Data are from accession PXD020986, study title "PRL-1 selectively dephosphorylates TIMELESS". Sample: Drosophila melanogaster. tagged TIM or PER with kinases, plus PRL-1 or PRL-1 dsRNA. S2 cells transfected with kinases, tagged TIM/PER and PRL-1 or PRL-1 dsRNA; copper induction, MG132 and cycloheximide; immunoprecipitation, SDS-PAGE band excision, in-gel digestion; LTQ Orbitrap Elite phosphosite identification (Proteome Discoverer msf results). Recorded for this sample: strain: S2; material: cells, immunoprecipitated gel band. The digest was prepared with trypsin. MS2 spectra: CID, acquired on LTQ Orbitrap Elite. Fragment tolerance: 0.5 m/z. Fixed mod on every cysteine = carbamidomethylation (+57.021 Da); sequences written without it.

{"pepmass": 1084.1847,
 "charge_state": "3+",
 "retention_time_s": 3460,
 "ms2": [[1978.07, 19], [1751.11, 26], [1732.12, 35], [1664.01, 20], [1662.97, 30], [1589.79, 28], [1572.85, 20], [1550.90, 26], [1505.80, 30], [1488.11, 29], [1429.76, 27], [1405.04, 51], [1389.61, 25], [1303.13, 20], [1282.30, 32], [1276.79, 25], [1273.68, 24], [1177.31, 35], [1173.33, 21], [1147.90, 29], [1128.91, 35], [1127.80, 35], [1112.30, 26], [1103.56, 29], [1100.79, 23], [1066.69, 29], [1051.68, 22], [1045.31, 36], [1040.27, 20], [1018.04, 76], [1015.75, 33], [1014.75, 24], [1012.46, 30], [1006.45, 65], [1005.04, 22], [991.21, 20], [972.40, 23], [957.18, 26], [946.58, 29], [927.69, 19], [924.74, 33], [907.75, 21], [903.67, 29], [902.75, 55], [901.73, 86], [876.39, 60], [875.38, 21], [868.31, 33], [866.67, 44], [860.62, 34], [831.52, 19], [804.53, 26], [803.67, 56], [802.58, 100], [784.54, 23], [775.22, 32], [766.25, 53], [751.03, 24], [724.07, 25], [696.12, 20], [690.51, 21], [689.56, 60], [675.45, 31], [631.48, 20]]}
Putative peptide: EAPEEARPDNYMVSN[Deamidated]GTNM[Oxidation]LLVICATPIK [50%]; alternatively EAPEEARPDNYMVSNGTN[Deamidated]M[Oxidation]LLVICATPIK [25%]; alternatively EAPEEARPDNYM[Oxidation]VSNGTN[Deamidated]MLLVICATPIK [5%]
The fragments leave the site open.
What each peak is, assuming the first: 689.56 (y6) | 802.58 (y7) | 901.73 (y8) | 1014.75 (y9) | 1127.80 (y10) | 831.52 (y15++) | 875.38 (y16++) | 924.74 (y17++) | 1128.91 (y20++) | 1589.79 (b14) | 784.54 (y7-H2O) | 690.51 (y6 13C) | 803.67 (y7 13C) | 902.75 (y8 13C)